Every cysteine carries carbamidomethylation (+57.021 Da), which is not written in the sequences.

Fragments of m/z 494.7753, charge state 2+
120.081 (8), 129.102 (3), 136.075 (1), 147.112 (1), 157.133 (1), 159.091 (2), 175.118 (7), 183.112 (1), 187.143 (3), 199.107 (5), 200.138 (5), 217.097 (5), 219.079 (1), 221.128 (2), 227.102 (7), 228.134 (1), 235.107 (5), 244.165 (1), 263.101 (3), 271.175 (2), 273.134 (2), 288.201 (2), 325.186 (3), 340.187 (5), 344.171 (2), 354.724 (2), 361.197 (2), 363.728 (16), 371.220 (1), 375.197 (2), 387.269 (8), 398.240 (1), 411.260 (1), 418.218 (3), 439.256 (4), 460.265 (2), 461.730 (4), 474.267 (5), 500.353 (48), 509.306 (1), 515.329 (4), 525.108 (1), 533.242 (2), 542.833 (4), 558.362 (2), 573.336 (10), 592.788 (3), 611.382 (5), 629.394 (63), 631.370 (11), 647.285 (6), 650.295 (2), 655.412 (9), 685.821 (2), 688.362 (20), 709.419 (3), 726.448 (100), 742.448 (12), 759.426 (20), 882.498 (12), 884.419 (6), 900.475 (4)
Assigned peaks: y1 (175.118) | y2 (288.201) | y3 (387.269) | y4 (500.353) | y5 (629.394) | y6 (726.448) | y6++ (363.728) | b2 (263.101) | y2-NH3 (271.175) | y5-H2O (611.382) | y6-NH3 (709.419) | y6-H2O++ (354.724) | a2 (235.107) | int. PE-CO (199.107) | int. PE (227.102) | int. PEL (340.187) | int. PELV (439.256) | immonium F (120.081)
Rank 1: FDPELVIR [99%]
Chemical formula: C46H73N11O13
Calculated mass: 987.5389 Da
Explained intensity: 61%
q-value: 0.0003
From protein: 5'-nucleotidase (PPAR00522_LOCUS22705, A0A7S0YRY2)
Position in protein: 246-253
Neutral mass: 987.536 Da
Order taken from the database: F1-D2

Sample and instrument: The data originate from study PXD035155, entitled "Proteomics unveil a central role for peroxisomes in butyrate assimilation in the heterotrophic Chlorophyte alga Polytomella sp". Taxonomy: Polytomella sp. SAG 198.80. Recorded for this sample: strain: SAG 198.80; material: cells; medium: HBP medium with butyrate (1 gC/L); time: exponential growth phase. The enzyme used for digestion was trypsin. Spectrometer: Q Exactive HF.